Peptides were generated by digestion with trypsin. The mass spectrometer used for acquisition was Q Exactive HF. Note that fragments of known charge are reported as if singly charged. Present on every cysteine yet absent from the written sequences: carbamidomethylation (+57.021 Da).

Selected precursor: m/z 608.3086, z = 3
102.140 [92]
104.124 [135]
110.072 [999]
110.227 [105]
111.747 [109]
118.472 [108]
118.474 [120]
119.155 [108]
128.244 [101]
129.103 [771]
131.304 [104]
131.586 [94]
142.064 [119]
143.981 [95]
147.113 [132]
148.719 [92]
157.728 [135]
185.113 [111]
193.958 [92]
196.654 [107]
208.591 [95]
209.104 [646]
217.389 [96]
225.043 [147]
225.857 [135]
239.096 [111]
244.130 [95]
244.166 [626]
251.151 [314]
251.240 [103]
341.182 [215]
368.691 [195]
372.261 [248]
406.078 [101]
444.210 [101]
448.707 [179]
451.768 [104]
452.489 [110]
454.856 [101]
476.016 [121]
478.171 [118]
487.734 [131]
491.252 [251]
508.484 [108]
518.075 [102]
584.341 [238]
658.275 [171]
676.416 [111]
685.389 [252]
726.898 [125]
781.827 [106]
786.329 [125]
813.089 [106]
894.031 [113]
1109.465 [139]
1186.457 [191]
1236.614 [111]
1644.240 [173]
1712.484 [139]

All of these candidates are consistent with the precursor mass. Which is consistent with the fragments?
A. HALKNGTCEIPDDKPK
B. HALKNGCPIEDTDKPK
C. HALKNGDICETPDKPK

Which one? C, HALKNGDICETPDKPK. Matching the b and y ions to the spectrum gives 4 for A, 4 for B and 8 for C.

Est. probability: 99%
Ions assigned: immonium H = 110.072; y1-18 = 129.103; y1 = 147.113; b2 = 209.104; y2 = 244.166; internal PDK = 341.182; b7(2+) = 368.691; y3 = 372.261; y8(2+) = 487.734; y5 = 584.341; y6 = 685.389